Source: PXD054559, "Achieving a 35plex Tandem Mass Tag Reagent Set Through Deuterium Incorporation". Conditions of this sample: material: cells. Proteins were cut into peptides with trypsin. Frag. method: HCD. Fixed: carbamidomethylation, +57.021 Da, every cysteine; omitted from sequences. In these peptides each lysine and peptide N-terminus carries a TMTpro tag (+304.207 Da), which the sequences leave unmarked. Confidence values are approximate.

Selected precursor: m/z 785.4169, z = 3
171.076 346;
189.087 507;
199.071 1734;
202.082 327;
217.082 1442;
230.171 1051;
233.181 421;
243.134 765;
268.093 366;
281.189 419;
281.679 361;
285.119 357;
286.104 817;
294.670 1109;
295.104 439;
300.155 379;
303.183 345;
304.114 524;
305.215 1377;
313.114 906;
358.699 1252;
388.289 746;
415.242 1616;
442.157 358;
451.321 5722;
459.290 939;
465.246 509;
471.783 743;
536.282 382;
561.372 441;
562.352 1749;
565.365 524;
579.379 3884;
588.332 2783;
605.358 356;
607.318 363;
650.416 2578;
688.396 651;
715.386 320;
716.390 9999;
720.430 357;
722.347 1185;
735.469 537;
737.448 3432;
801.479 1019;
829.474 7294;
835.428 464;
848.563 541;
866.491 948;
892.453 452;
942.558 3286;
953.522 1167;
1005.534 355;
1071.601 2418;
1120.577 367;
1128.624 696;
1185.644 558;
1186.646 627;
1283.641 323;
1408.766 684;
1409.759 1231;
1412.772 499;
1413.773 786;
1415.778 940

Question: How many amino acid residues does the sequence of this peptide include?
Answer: Peptide length = 17 residues.

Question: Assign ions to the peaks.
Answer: y1 451.321, y2 579.379, y3 650.416, y4 737.448, y5 866.491, y6 953.522, y10 1283.641, b2 459.290, b3 588.332, b4 716.390, b5 829.474, b6 942.558, b7 1071.601, b8 1128.624, b9 1185.644, y2-H2O 561.372, y2-NH3 562.352, y2-NH3++ 281.679, a4 688.396, a5 801.479, int SE-CO 189.087, int SE-H2O 199.071, int GGS 202.082, int SE 217.082, int LE 243.134, int SES-H2O 286.104, int LEG 300.155, int SES 304.114, cleaved tag 305.215, b9 M+1 1186.646

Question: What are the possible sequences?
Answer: PGEQILEGGSESESAQK
Estimated confidence: 0.99
Also possible: none